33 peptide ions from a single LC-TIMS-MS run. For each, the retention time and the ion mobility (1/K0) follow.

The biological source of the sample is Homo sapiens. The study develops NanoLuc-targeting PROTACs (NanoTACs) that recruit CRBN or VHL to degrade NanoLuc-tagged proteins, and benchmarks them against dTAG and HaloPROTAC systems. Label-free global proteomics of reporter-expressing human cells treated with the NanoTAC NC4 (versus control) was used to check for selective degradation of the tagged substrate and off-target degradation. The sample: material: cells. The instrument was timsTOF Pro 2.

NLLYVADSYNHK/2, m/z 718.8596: 60.4 min, 1/K0 0.994
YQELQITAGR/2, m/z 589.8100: 54.8 min, 1/K0 0.874
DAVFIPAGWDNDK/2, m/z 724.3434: 88.8 min, 1/K0 0.966
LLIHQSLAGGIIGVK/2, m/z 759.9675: 81.3 min, 1/K0 1.047
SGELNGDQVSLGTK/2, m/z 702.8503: 52.0 min, 1/K0 0.950
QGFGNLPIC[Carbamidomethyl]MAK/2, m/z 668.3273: 82.3 min, 1/K0 0.932
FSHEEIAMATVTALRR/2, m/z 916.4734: 72.7 min, 1/K0 1.191
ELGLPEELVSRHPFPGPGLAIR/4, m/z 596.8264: 96.6 min, 1/K0 0.840
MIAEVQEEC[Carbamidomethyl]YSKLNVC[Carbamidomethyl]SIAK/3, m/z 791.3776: 87.2 min, 1/K0 0.909
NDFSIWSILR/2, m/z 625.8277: 107.7 min, 1/K0 0.889
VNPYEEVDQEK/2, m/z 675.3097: 51.0 min, 1/K0 0.914
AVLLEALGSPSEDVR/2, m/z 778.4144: 86.6 min, 1/K0 0.992
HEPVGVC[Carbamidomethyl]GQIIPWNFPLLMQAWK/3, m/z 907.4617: 113.5 min, 1/K0 0.990
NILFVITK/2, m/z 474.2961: 84.9 min, 1/K0 0.802
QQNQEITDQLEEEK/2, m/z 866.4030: 54.8 min, 1/K0 1.042
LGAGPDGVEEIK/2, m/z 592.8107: 54.4 min, 1/K0 0.876
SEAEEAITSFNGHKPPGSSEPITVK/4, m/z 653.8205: 68.4 min, 1/K0 0.865
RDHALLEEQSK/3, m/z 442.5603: 13.0 min, 1/K0 0.754
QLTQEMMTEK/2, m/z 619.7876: 47.8 min, 1/K0 0.912
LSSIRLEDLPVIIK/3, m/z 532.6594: 94.6 min, 1/K0 0.847
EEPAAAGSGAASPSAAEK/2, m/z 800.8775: 37.7 min, 1/K0 1.015
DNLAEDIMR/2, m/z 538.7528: 75.4 min, 1/K0 0.834
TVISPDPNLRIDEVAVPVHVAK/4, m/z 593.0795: 86.8 min, 1/K0 0.891
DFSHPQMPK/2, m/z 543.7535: 47.3 min, 1/K0 0.838
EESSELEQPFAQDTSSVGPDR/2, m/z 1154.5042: 75.0 min, 1/K0 1.191
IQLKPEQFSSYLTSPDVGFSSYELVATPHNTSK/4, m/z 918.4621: 100.3 min, 1/K0 1.033
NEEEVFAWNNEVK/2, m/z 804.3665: 78.7 min, 1/K0 1.007
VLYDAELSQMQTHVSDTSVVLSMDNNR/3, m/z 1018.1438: 95.6 min, 1/K0 1.190
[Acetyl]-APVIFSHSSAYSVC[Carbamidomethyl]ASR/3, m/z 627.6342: 85.3 min, 1/K0 0.813
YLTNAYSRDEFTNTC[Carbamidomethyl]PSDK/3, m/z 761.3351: 60.1 min, 1/K0 0.896
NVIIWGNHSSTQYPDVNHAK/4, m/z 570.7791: 62.2 min, 1/K0 0.850
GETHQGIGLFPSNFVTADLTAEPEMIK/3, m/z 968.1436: 105.3 min, 1/K0 0.984
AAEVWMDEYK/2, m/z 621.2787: 67.6 min, 1/K0 0.908